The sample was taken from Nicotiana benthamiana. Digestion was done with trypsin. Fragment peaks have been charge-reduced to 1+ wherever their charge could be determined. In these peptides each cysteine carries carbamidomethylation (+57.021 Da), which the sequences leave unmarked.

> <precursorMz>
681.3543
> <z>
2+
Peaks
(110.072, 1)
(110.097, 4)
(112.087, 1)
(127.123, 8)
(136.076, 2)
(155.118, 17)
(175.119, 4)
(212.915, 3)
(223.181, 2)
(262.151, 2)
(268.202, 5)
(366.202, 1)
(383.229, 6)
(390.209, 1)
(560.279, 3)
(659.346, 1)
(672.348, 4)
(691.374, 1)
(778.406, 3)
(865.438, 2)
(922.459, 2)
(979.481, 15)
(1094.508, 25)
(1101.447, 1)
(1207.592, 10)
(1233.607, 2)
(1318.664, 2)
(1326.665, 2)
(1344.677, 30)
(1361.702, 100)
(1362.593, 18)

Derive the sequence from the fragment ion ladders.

Given a precursor m/z of 681.3543 and a charge of 2+, the neutral mass equals 1360.694 Da.

y series (read from the C-terminus; start 19.018, water plus a proton):
y1 175.119: +156.101 = R
y3 390.209: +215.090 = maybe N + T, or Q + S; order not shown
y? 691.374: +301.165 = an open gap
y? 778.406: +87.032 = S
y? 865.438: +87.032 = S
y? 922.459: +57.021 = G
y? 979.481: +57.022 = G
y? 1094.508: +115.027 = D
y? 1207.592: +113.084 = L/I
Going from the last y ion to the whole peptide (MH+): 154.11 = K with the terminal +26.02

Here is the b series, read from the N-terminus and starting from a proton (1.007):
b1 155.118: +154.111 = K with the terminal +26.02
b2 268.202: +113.084 = L/I
b3 383.229: +115.027 = D

Putting the steps together: (+26.02)-KLDGGSS[301.165][215.090]R. This is not a full sequence. L is written for L/I.

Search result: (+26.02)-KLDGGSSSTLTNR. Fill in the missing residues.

301.165 = STL (calculated 301.164)
215.090 = TN (calculated 215.091)
Calculated mass 1360.695 Da; observed 1360.694 Da.

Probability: 90%
Marked peaks: 1361.702 (precursor+) | 1094.508 (y(11)+) | 155.118 (b(1)+) | 979.481 (y(10)+) | 1207.592 (y(12)+) | 127.123 (a(1)+) | 383.229 (b(3)+) | 268.202 (b(2)+) | 672.348 (precursor-H2O++) | 175.119 (y(1)+) | 778.406 (y(7)+) | 865.438 (y(8)+) | 922.459 (y(9)+) | 691.374 (y(6)+) | 366.202 (b(3)-NH3+) | 112.087 (Imm-R-NH3) | 390.209 (y(3)+)